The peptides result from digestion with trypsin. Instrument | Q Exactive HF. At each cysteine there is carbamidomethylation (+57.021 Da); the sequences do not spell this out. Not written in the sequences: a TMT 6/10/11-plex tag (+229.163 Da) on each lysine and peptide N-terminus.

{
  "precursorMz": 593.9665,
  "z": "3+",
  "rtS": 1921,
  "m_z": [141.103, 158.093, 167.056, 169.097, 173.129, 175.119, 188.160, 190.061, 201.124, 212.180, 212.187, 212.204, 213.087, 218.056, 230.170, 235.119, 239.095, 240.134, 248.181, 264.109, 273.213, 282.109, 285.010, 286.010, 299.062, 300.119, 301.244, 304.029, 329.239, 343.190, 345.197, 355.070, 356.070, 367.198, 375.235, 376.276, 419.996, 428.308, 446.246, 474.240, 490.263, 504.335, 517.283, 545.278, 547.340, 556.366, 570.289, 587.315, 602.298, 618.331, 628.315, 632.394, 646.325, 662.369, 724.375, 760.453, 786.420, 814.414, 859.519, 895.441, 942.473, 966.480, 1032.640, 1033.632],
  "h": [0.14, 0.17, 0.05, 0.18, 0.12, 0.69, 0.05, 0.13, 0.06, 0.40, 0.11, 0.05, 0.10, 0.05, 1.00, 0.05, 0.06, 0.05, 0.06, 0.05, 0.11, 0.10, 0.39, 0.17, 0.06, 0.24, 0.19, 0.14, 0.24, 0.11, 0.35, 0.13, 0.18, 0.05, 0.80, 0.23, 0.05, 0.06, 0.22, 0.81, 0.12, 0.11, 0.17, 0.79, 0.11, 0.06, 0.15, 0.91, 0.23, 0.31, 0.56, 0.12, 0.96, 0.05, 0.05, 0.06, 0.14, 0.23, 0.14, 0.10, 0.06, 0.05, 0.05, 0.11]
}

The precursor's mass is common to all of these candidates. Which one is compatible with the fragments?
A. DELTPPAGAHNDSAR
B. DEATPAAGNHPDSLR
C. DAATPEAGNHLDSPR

DEATPAAGNHPDSLR, choice B. A count of matched b and y ions gives 4 for A, 13 for B and 9 for C.

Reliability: confident
Fragment annotation:
141.10	int(PA-CO)
158.09	y1-NH3
169.10	int(PA)
173.13	int(SL-CO)
175.12	y1
201.12	int(SL)
213.09	int(PD)
230.17	intact tag
235.12	int(HP)
240.13	int(PAA)
282.11	int(PDS-H2O)
300.12	int(PDS)
345.20	b1
375.24	y3
446.25	a2
474.24	b2
490.26	y4
517.28	a3
545.28	b3
570.29	y5-NH3
587.32	y5
618.33	a4
628.32	b4-H2O
646.33	b4
724.38	y6
786.42	a6
814.41	b6
895.44	y8
942.47	b8
966.48	y9